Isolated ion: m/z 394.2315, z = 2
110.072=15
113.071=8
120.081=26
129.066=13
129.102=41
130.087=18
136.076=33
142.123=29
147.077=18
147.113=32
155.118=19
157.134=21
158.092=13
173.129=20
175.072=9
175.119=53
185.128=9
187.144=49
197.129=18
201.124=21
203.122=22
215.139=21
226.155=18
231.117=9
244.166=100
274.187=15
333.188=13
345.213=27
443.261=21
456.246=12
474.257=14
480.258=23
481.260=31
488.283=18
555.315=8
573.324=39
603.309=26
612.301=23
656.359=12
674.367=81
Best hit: ITVETPK (confident, 99%)
Calculated mass: 786.4487 Da; Matched intensity: 53%; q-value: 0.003; Order not shown by the fragments: none
Fragment ions:
  244.17 y2+
  674.37 y6+
  187.14 a2+
  129.10 y1-H2O+
  573.32 y5+
  147.11 y1+
  345.21 y3+
  215.14 b2+
  201.12 internal-TV
  173.13 internal-TV-CO
  130.09 y1-NH3+
  226.16 y2-H2O+
  197.13 b2-H2O+
  474.26 y4+
  456.25 y4-H2O+
  656.36 y6-H2O+
  555.32 y5-H2O+

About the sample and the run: Cleavage enzyme: trypsin. MS used: Q Exactive.